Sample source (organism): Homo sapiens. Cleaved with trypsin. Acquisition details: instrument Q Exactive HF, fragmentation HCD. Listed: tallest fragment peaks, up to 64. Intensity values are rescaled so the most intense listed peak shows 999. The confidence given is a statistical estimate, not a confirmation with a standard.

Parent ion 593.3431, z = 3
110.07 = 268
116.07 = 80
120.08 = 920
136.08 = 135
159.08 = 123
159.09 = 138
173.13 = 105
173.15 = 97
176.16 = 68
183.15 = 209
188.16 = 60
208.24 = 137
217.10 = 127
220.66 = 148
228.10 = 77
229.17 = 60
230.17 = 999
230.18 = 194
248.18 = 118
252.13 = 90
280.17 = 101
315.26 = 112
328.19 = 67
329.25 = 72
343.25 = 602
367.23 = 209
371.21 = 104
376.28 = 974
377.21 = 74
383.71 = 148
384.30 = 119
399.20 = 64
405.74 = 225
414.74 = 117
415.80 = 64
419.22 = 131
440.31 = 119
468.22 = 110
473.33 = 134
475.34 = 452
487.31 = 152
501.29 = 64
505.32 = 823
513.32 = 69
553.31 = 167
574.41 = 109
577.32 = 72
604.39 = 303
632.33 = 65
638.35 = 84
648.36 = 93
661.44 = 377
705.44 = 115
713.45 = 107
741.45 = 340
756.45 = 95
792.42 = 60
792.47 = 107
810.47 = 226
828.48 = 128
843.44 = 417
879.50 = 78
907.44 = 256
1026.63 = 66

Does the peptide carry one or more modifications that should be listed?
Yes, it bears a TMT 6/10/11-plex tag on the N-terminus, oxidation on M1 and a TMT 6/10/11-plex tag on K13.

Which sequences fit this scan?
[+229.1629]-M[+15.9949]LSASGDPISVVK[+229.1629]
Chance of being right: 0.99
Not ruled out: n/a

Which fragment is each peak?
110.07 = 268 ?
116.07 = 80 ?
120.08 = 920 ?
136.08 = 135 ?
159.08 = 123 ?
159.09 = 138 ?
173.13 = 105 ?
173.15 = 97 ?
176.16 = 68 ?
183.15 = 209 ?
188.16 = 60 ?
208.24 = 137 ?
217.10 = 127 ?
220.66 = 148 ?
228.10 = 77 ?
229.17 = 60 ?
230.17 = 999 whole tag
230.18 = 194 ?
248.18 = 118 ?
252.13 = 90 ?
280.17 = 101 ?
315.26 = 112 ?
328.19 = 67 ?
329.25 = 72 ?
343.25 = 602 ?
367.23 = 209 ?
371.21 = 104 ?
376.28 = 974 y1
377.21 = 74 b1
383.71 = 148 ?
384.30 = 119 ?
399.20 = 64 ?
405.74 = 225 ?
414.74 = 117 ?
415.80 = 64 ?
419.22 = 131 ?
440.31 = 119 ?
468.22 = 110 ?
473.33 = 134 ?
475.34 = 452 y2
487.31 = 152 ?
501.29 = 64 ?
505.32 = 823 ?
513.32 = 69 b3-64
553.31 = 167 ?
574.41 = 109 y3
577.32 = 72 b3
604.39 = 303 ?
632.33 = 65 ?
638.35 = 84 ?
648.36 = 93 b4
661.44 = 377 y4
705.44 = 115 ?
713.45 = 107 ?
741.45 = 340 ?
756.45 = 95 ?
792.42 = 60 b6
792.47 = 107 ?
810.47 = 226 ?
828.48 = 128 ?
843.44 = 417 b7-64
879.50 = 78 ?
907.44 = 256 b7
1026.63 = 66 ?
Probably co-isolated: [+229.1629]-LPPGFSASSTVEK[+229.1629] (3+), giving b2 = 440.31 | y2 = 505.32 | y3 = 604.39 | y4 = 705.44 | b5 = 741.45 | y5 = 792.47 | b6 = 828.48 | y6 = 879.50